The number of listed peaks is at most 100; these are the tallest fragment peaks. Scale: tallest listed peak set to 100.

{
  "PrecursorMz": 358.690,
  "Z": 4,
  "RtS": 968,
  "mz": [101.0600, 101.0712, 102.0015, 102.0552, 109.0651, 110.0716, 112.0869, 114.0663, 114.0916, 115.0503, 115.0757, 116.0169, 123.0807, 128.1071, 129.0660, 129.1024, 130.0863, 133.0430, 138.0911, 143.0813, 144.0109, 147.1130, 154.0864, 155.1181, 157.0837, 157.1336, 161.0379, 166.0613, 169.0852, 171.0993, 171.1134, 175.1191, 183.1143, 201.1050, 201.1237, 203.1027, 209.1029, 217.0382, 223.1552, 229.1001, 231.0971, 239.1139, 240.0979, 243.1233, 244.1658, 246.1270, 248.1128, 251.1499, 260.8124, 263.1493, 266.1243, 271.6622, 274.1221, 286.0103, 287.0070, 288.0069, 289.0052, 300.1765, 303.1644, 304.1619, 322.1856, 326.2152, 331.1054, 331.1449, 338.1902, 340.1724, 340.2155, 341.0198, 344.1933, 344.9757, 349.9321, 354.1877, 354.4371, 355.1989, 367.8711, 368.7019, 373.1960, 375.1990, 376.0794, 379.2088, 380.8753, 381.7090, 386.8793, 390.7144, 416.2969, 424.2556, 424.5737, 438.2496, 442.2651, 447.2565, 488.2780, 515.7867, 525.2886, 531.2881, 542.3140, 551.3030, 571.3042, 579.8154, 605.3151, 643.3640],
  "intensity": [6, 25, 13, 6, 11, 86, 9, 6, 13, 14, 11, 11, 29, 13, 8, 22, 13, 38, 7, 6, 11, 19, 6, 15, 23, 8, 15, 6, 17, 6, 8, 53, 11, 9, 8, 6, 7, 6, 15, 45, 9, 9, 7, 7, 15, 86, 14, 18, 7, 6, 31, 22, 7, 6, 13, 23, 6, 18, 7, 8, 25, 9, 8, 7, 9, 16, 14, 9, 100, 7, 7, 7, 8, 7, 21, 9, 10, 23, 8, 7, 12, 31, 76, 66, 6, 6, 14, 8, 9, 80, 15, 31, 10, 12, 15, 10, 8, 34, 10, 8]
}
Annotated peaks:
175.1191	y1
542.3140	y4
271.6622	y4(2+)
643.3640	y5
322.1856	y5(2+)
390.7144	y6(2+)
260.8124	y6(3+)
447.2565	y7(2+)
515.7867	y8(2+)
344.1933	y8(3+)
551.3030	y9(2+)
367.8711	y9(3+)
579.8154	y10(2+)
386.8793	y10(3+)
424.5737	y11(3+)
274.1221	b2
331.1449	b3
525.2886	y4-NH3
263.1493	y4-NH3(2+)
381.7090	y6-H2O(2+)
438.2496	y7-H2O(2+)
571.3042	y10-NH3(2+)
133.0430	a1
246.1270	a2
354.1877	prec-H2O(4+)
354.4371	prec-NH3(4+)
101.0712	int. GA-CO
129.0660	int. GA
171.1134	int. LG
209.1029	int. AH
223.1552	int. HI-CO
239.1139	int. HT
251.1499	int. HI
266.1243	int. GAH
379.2088	int. LGAH
110.0716	imm. H
112.0869	imm. R-NH3
Possible sequences: {"C(cam)LGAHIHTPNRR": "very high, 99%"}
PTMs: carbamidomethylation on C1
Molecular formula: C59H98N24O16S
Calculated mass: 1430.7313 Da
Intensity explained: 58%
Protein match: Mitogen-activated protein kinase kinase kinase 6 (MAP3K6, O95382)
Location: 1042-1053
Species: Homo sapiens
Neutral mass: 1430.731 Da
Residues the ladder does not order: P9-R11

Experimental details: The sample was obtained from Homo sapiens. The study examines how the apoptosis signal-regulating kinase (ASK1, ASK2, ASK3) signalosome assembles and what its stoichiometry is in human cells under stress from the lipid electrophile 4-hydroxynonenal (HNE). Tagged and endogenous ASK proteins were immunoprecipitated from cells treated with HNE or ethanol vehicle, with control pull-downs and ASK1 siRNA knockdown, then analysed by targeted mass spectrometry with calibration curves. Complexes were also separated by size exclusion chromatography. Conditions of this sample: tag: HA. Digestion enzyme: trypsin. Acquired with HCD fragmentation.